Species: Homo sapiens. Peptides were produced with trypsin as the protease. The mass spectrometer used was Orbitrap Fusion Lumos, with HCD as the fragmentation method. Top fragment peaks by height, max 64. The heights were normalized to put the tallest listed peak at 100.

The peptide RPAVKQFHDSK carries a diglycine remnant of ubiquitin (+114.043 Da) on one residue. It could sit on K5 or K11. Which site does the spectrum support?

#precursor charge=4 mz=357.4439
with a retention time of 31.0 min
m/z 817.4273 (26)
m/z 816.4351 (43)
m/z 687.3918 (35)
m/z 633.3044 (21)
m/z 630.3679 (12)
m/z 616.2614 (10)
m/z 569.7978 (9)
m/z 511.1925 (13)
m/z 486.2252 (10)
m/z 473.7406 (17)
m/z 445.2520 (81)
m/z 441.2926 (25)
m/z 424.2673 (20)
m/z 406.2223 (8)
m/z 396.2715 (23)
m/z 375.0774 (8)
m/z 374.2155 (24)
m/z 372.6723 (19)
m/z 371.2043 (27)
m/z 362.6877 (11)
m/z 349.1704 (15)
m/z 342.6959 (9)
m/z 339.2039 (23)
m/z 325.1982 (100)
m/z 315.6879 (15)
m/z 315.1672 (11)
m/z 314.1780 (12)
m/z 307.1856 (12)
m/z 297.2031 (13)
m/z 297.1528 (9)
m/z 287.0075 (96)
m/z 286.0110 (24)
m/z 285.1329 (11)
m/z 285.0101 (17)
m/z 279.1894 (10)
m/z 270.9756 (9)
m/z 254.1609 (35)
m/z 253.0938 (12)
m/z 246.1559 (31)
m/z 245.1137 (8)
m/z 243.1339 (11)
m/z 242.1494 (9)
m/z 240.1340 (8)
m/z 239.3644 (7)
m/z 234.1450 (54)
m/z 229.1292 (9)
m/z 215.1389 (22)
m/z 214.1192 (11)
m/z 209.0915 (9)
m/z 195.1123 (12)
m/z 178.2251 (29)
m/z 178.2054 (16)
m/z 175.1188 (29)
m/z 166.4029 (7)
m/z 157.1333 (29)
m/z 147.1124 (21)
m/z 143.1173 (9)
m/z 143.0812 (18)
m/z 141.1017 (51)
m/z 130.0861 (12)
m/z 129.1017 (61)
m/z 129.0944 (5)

K5, not K11, is consistent with y1 at 147.1124, y2 at 234.1450 and y5 at 633.3044. Localized to K5: RPAVK[GG]QFHDSK.

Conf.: 99%
Fragment annotation:
y1 147.11
y2 234.15
y3 349.17
y4 486.23
y5 633.30
b2 254.16
b3 325.20
b4 424.27
y1-18 129.10
y1-17 130.09
y6-17^2+ 372.67
b3-18 307.19
a3 297.20
a4 396.27